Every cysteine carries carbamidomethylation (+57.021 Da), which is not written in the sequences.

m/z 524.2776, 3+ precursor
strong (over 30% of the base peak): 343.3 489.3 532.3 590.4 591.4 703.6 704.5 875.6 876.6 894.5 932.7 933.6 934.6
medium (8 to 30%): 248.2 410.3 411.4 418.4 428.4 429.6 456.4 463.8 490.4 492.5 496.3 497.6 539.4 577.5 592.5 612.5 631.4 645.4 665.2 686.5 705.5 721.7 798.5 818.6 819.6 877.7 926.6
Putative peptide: KLQEIENAINENR [99%]
Molecular formula: C65H111N21O24 | Calculated mass: 1569.8111 Da | Share of listed intensity explained: 18% | Backbone bonds with an ion: 5 of 12 | Protein match: FERM domain-containing protein 4A (FRMD4A, Q9P2Q2) | Residues: 506-518 | Observed mass: 1569.811 Da | Residues the ladder does not order: K1-I5, E6-N7, E11-R13
Labelled peaks: y4 (532.3), b8(2+) (463.8), b8 (926.6), y3 (418.4), y5 (645.4), b7(2+) (428.4), b10(2+) (577.5), b5 (612.5)

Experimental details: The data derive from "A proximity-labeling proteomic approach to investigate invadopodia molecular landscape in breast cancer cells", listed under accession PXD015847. The specimen is from Homo sapiens. Recorded for this sample: strain: MDA-MB-231; material: cells; extract: avidin pulldown of biotinylated proteins. Cleaved with trypsin. Run on LTQ Orbitrap Velos. Low-resolution MS/MS; allow 0.5 m/z on fragment masses.